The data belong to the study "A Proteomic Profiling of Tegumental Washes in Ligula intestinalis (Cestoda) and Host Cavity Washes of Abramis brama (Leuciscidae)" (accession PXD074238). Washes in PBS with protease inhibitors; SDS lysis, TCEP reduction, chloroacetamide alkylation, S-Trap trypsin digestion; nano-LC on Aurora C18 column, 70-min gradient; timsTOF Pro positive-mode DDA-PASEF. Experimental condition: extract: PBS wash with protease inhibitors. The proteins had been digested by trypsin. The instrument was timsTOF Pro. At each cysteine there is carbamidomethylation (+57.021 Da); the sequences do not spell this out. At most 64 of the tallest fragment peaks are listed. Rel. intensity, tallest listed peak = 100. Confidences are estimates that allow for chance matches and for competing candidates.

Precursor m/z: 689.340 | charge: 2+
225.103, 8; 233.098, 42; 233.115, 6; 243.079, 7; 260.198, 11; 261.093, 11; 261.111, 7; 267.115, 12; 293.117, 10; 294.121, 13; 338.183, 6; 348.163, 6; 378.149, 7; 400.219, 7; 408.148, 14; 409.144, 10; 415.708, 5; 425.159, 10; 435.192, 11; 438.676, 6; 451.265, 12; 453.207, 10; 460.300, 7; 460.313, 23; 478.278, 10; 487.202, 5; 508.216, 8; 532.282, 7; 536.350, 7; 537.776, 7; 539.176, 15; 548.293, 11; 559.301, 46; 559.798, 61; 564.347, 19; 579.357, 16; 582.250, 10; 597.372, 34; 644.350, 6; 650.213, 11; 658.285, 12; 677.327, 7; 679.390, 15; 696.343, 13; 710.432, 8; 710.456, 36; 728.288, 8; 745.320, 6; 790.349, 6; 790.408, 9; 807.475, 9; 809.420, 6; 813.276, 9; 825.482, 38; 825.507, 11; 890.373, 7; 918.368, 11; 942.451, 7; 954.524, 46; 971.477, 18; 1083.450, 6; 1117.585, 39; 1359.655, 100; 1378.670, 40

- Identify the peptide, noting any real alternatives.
  EMYEDIHSLIK
Confidence: 99%
Other candidates: nothing close

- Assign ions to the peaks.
  559.798 [y9++ 13C]; 954.524 [y8]; 559.301 [y9++]; 233.098 [a2]; 1117.585 [y9]; 825.482 [y7]; 710.456 [y6]; 597.372 [y5]; 460.313 [y4]; 579.357 [y5-H2O]; 451.265 [int(IHSL)]; 260.198 [y2]; 261.093 [b2]; 918.368 [b7]; 650.213 [b5-H2O]; 453.207 [int(DIHS)]; 807.475 [y7-H2O]; 890.373 [a7]; 243.079 [b2-H2O]; 338.183 [int(IHS)]

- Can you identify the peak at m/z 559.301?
  Peak m/z 559.301 -> y9++: the last 9 residues (YEDIHSLIK), charge 2+.